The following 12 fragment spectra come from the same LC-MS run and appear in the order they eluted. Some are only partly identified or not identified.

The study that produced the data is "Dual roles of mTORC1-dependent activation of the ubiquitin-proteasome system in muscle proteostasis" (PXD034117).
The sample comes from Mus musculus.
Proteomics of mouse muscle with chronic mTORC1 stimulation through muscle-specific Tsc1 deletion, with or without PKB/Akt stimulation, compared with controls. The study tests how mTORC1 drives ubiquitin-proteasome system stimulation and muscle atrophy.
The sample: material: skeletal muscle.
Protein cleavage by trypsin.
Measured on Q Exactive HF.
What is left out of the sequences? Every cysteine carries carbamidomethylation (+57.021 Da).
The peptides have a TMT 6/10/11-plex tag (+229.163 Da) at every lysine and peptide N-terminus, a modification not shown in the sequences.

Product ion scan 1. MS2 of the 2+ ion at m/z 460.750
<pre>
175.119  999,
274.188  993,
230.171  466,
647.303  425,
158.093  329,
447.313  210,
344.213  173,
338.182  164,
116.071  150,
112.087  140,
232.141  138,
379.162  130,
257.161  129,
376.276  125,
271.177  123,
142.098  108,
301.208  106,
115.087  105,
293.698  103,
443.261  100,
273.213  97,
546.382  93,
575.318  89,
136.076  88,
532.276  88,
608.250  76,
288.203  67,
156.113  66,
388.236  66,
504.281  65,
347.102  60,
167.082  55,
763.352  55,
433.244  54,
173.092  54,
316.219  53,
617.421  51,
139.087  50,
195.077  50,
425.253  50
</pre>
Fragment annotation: no assignments
Top candidate: unknown

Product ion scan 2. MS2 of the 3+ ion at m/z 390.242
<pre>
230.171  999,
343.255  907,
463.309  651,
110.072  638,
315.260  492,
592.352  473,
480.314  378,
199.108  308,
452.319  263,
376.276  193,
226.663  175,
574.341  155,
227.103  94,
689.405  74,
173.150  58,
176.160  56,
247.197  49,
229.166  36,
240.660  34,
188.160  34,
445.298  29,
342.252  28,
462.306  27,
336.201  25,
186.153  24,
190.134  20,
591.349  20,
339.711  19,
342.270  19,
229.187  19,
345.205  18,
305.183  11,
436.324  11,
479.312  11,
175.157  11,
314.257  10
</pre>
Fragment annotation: no assignments
Top candidate: none found

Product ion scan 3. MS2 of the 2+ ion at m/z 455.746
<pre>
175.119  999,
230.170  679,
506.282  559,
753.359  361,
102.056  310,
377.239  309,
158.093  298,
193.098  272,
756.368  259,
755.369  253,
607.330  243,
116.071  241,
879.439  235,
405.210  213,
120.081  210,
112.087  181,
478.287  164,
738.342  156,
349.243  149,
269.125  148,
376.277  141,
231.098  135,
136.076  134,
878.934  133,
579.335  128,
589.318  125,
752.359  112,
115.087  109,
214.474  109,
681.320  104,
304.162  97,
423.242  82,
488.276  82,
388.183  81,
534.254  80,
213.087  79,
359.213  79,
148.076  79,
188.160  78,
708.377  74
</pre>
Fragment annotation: no assignments
Top candidate: unidentified

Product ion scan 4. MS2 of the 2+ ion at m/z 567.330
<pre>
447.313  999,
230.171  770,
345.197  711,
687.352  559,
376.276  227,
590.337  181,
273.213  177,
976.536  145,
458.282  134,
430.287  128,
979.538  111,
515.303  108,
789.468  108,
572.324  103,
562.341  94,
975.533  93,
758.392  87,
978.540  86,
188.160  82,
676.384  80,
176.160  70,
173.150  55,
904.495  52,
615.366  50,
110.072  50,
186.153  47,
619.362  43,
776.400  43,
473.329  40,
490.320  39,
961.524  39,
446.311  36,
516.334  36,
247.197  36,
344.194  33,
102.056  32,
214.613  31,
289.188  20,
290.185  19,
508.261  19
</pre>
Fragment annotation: 376.276 y1; 562.341 y3; 619.362 y4; 676.384 y5; 789.468 y6; 345.197 b1; 458.282 b2; 515.303 b3; 572.324 b4; 758.392 b6; 430.287 a2; 102.056 Imm-E; 230.171 tag ion
Top candidate: DIGGEGK - very low, 15%; DGIGEGK - very low, 15%

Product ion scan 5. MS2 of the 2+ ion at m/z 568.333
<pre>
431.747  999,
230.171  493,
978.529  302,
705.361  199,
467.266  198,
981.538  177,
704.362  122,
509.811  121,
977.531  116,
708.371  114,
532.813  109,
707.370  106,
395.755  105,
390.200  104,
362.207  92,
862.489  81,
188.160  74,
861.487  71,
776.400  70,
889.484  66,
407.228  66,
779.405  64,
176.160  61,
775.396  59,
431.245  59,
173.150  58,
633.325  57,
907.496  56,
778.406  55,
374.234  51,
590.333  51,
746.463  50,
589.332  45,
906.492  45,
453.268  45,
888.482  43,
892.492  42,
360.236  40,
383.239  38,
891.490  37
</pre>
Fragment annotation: no assignments
Top candidate: unidentified

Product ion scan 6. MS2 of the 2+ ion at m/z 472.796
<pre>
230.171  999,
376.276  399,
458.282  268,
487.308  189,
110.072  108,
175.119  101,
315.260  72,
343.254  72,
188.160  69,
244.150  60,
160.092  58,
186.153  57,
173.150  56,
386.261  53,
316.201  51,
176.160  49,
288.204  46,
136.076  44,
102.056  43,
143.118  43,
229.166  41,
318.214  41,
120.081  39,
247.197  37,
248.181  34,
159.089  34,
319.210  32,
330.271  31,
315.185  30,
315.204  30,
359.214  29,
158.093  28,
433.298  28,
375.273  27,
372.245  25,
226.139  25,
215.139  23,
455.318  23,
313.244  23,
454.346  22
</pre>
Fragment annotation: no assignments
Top candidate: not identified

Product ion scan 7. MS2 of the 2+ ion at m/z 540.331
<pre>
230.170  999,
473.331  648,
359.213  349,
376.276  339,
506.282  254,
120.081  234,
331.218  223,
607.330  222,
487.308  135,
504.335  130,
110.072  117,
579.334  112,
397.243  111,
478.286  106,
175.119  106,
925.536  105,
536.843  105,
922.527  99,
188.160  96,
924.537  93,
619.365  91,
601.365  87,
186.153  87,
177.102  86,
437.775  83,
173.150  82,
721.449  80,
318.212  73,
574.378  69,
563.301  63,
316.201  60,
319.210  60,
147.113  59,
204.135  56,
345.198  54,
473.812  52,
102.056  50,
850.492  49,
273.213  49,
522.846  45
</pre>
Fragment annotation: no assignments
Top candidate: no confident match

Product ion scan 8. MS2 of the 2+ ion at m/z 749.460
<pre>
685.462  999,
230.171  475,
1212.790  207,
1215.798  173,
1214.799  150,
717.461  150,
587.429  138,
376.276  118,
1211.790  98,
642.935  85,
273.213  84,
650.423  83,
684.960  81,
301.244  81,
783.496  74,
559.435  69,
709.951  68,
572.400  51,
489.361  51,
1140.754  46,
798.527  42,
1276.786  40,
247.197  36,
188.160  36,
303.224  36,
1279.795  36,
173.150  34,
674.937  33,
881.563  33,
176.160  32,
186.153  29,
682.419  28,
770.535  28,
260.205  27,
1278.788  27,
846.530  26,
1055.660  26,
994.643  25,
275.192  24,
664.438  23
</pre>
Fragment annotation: no assignments
Top candidate: no reliable match

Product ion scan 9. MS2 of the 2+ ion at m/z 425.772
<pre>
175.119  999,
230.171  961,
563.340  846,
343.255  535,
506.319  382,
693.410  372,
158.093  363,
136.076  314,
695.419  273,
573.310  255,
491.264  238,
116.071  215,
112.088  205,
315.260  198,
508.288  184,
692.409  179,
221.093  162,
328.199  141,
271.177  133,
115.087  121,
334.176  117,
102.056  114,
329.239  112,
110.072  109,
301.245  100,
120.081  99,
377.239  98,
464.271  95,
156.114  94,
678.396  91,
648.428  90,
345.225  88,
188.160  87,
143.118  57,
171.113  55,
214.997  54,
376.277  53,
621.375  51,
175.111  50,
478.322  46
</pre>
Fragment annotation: no assignments
Top candidate: none found

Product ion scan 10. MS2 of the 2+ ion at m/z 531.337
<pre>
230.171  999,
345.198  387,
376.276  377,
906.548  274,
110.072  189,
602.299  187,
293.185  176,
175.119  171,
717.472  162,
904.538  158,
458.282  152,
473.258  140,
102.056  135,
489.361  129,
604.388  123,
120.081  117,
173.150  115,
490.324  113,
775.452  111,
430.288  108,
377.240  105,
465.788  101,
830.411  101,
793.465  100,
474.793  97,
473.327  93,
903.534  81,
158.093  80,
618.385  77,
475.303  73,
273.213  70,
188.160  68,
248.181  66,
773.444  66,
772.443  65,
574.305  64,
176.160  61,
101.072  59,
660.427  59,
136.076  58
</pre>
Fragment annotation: no assignments
Top candidate: no confident match

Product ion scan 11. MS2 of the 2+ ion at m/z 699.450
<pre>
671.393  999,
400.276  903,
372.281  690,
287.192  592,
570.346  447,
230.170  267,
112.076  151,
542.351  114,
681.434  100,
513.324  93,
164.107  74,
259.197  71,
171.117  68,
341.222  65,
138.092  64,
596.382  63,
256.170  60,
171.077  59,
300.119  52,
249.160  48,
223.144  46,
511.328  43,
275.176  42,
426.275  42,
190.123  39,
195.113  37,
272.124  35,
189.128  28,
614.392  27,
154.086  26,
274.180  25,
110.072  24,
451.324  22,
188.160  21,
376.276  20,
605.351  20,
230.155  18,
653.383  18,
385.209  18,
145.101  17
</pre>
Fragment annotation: no assignments
Top candidate: none found

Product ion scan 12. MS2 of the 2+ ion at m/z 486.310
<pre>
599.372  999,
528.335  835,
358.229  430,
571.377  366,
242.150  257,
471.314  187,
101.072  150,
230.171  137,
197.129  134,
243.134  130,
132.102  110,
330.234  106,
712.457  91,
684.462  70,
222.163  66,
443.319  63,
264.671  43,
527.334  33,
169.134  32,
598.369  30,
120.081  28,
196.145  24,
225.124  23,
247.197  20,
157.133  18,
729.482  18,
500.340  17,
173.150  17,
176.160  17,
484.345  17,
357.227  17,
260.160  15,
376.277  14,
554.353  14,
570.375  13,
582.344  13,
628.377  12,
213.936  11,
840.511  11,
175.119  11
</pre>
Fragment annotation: 132.102 y1; 260.160 y2; 358.229 b1; 471.314 b2; 528.335 b3; 599.372 b4; 712.457 b5; 840.511 b6; 242.150 y2-H2O; 243.134 y2-NH3; 582.344 b4-NH3; 330.234 a1; 443.319 a2; 500.340 a3; 571.377 a4; 684.462 a5; 101.072 Imm-Q; 230.171 tag ion
Top candidate: QIGALQL - fairly high, 85%
Monoisotopic mass: 970.6014 Da; Matched intensity: 87%; Cleavages seen: 6 of 6; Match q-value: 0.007